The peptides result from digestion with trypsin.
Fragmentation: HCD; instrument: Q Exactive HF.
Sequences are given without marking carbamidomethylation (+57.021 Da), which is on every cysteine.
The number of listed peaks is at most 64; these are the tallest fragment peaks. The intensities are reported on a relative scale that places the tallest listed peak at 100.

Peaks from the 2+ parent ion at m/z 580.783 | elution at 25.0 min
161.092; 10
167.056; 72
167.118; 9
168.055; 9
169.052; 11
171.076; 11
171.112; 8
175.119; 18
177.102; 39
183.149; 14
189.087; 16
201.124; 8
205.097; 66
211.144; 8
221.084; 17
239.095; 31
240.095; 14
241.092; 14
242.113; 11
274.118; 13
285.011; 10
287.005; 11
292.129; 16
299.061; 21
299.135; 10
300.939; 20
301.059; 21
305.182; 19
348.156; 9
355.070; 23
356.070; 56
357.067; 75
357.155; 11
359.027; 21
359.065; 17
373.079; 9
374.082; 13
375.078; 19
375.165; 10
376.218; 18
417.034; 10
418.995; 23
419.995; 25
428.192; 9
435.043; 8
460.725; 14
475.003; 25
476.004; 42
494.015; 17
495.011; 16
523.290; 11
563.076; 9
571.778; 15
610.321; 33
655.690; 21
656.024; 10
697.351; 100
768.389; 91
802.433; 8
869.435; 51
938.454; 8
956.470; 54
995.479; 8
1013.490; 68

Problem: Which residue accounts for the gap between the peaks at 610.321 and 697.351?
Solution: A gap of 87.030 fits serine (S), residue mass 87.032.

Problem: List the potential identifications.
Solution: FGSTASSFAGTK 0.99

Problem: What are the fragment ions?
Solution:
305.182 y3
376.218 y4
523.290 y5
610.321 y6
697.351 y7
768.389 y8
869.435 y9
956.470 y10
1013.490 y11
205.097 b2
292.129 b3
938.454 y10-H2O
995.479 y11-H2O
274.118 b3-H2O
375.165 b4-H2O
177.102 a2
571.778 p-H2O++
161.092 int. ST-CO
171.076 int. ST-H2O
189.087 int. ST